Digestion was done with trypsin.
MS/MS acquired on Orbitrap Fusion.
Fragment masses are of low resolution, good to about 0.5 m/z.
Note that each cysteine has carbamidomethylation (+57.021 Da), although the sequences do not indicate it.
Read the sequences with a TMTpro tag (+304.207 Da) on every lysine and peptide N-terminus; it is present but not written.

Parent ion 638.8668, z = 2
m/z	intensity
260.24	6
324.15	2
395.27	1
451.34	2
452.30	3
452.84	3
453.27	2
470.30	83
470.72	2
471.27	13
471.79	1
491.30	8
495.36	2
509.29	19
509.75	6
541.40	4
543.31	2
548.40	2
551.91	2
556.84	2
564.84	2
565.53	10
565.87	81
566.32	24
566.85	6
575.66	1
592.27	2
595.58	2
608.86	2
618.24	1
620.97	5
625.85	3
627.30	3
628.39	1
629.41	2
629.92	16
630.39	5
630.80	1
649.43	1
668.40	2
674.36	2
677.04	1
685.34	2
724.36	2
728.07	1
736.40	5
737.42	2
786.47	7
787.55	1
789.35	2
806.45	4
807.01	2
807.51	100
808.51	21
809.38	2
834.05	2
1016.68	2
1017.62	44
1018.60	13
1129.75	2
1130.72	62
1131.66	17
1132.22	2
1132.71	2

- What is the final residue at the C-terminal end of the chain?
  Glutamine (Q)

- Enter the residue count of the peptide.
  A total of 9 residues.

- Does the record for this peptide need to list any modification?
  The answer is no.

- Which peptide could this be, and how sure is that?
  WTGSAPILQ
How sure: 99%

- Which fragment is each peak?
  y2 260.24; y4 470.30; y5 541.40; y8 786.47; b1 491.30; b2 592.27; b4 736.40; b5 807.51; b7 1017.62; b8 1130.72; y4-18 452.30; prec-18(2+) 629.92; b4 13C 737.42; y8 13C 787.55; b5 13C 808.51; b7 13C 1018.60; b8 13C 1131.66